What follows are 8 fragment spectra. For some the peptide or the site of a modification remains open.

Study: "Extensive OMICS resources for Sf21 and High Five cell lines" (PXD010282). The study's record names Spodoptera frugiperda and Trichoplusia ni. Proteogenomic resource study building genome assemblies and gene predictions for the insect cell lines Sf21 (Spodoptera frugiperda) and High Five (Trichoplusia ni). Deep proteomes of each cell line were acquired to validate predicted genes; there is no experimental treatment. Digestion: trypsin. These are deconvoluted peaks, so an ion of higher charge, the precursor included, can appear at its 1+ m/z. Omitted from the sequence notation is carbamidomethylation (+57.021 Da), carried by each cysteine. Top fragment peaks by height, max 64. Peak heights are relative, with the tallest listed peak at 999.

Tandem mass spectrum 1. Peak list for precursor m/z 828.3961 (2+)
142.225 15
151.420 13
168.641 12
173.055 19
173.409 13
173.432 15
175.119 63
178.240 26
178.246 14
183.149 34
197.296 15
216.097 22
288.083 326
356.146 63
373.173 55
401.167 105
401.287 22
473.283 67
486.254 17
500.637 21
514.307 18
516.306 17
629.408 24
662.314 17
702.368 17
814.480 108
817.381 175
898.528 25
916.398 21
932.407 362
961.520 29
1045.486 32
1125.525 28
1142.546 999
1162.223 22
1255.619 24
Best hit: DGDLLPIN[Deamidated]NDDNLAR
ID confidence: 98%
Assignments:
173.06  b2
175.12  y1
288.08  b3
373.17  a4
401.17  b4
473.28  y4
817.38  y7
932.41  y8
1045.49  y9
1125.53  y10-17
1142.55  y10
1255.62  y11

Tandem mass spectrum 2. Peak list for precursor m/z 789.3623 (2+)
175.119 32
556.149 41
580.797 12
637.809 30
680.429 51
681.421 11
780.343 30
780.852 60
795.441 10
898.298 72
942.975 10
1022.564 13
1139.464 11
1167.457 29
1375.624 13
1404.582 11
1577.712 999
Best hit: SSEDDVQDGLVHVR and a sodium ion in place of a proton (+21.982 Da), position not fixed by the fragments
ID confidence: 40%
Other contenders: none of these 60%
Assignments:
175.12  y1
556.15  b5
680.43  y6
780.34  precursor-18^2
780.85  precursor-17^2
795.44  y7
898.30  b8
1022.56  y9
1167.46  b11
1577.71  precursor

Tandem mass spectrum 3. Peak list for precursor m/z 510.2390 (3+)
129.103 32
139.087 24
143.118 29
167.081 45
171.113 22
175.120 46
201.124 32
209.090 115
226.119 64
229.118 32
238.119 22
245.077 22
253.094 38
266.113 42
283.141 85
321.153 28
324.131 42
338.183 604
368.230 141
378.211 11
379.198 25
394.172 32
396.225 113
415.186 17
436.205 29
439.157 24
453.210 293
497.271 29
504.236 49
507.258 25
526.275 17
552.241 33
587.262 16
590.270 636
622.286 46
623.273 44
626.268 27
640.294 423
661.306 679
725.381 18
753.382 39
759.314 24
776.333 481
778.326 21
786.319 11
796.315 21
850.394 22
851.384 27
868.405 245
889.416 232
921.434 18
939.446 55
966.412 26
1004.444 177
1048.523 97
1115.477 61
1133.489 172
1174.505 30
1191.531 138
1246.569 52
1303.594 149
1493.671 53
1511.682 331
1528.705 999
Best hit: KN[Ammonia-loss]GLEDLDAHDYR
ID confidence: 75%
Other contenders: none of these 25%
Assignments:
143.12  internal GL-28
171.11  internal GL
175.12  y1
201.12  internal DL-28
209.09  b2-17
226.12  b2
229.12  internal DL
245.08  internal ED
253.09  internal HD
266.11  b3-17
283.14  b3
321.15  y2-17
324.13  internal DAH
338.18  y2
368.23  a4
378.21  b4-18
379.20  b4-17
396.23  b4
415.19  internal GLED
436.21  y7-18^2
439.16  internal DAHD
453.21  y3
504.24  precursor-18^3
507.26  b5-18
587.26  b11-18^2
590.27  y4
622.29  b6-18
623.27  b6-17
640.29  b6
661.31  y5
725.38  a7
753.38  b7
759.31  y6-17
776.33  y6
850.39  b8-18
851.38  b8-17
868.41  b8
889.42  y7
921.43  b9-18
939.45  b9
1004.44  y8
1115.48  y9-18
1133.49  y9
1174.51  b11-17
1191.53  b11
1246.57  y10
1303.59  y11
1528.71  precursor

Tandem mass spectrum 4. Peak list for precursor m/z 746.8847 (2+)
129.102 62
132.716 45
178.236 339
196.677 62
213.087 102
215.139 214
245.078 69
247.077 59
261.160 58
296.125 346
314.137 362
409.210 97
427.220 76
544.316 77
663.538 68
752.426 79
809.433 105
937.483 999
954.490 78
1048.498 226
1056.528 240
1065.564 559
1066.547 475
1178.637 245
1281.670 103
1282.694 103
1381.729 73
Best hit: DPTLQGAFSGVFPR isolated at M+1
ID confidence: 90%
Assignments:
213.09  b2
215.14  internal TL
296.13  b3-18
314.14  b3
409.21  b4-18
427.22  b4
809.43  y7
937.48  y9
1065.56  y10
1178.64  y11

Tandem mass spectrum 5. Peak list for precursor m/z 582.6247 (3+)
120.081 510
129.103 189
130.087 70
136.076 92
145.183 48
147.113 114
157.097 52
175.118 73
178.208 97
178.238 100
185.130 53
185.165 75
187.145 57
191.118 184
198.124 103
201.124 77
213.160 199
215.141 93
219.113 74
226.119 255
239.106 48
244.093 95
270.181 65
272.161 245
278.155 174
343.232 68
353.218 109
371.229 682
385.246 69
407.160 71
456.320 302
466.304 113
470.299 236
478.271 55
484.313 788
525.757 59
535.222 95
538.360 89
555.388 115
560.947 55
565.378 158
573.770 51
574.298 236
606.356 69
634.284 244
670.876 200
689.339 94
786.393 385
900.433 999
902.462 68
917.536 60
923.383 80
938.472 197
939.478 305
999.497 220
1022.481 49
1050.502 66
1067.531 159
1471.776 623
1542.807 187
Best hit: NEYQVLVGGPN[Deamidated]NWVR
ID confidence: 50%
Other contenders: NEYQVLVGGPNN[Deamidated]WVR 45%
The peaks do not settle the modification site.
Assignments (first sequence):
136.08  imm(Y)
175.12  y1
244.09  b2
270.18  internal LVG
407.16  b3
535.22  b4
634.28  b5
689.34  y5
786.39  y6
900.43  y8
999.50  y9

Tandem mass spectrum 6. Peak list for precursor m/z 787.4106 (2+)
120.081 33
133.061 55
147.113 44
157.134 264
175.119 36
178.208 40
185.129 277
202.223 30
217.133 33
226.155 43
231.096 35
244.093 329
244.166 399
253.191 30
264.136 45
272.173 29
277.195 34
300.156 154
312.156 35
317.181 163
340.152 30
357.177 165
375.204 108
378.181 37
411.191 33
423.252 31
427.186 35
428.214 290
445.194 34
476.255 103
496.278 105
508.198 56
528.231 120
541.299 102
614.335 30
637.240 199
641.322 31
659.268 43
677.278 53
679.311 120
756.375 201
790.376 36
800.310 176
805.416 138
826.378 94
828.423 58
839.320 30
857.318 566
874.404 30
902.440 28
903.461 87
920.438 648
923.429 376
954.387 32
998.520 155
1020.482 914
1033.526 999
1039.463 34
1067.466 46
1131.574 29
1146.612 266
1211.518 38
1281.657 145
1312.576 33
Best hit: ALDQILN[Deamidated]SEITMPK
ID confidence: 99%
Assignments:
147.11  y1
157.13  a2
185.13  b2
226.16  y2-18
244.09  internal DQ
244.17  y2
300.16  b3
357.18  internal LDQ
375.20  y3
411.19  b4-17
428.21  b4
445.19  internal LN[Deamidated]SE
476.26  y4
541.30  b5
805.42  y7
920.44  y8
1033.53  y9
1146.61  y10

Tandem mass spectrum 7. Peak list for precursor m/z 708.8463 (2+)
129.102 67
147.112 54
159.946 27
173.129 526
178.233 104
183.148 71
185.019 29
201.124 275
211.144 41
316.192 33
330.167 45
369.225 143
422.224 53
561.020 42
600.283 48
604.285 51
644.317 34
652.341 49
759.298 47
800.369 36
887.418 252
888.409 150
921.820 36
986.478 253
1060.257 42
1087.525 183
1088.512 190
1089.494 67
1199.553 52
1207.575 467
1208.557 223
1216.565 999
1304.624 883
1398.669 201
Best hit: TVETVSGEAVSSTK + a sodium ion in place of a proton (+21.982 Da) (site open)
ID confidence: 90%
Assignments:
129.10  y1-18
147.11  y1
173.13  a2
201.12  b2
330.17  b3
422.22  y4
600.28  y12-17^2
800.37  y8
887.42  y9
986.48  y10
1087.53  y11
1199.55  y12-17
1216.57  y12

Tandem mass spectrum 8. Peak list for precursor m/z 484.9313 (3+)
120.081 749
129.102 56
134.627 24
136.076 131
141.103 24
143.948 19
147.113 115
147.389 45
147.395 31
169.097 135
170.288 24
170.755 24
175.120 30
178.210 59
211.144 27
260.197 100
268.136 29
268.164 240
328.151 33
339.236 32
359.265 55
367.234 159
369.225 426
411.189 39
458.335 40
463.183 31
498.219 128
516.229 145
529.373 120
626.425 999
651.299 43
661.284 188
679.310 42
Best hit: SPTETYFPAVVLK isolated at M+1
ID confidence: 99%
Assignments:
120.08  imm(F)
129.10  y1-18
136.08  imm(Y)
141.10  internal PA-28
147.11  y1
169.10  internal PA
260.20  y2
268.16  internal PAV
328.15  internal PTE
359.27  y3
367.23  internal PAVV
458.34  y4
498.22  b5-18
516.23  b5
529.37  y5
626.43  y6
661.28  b6-18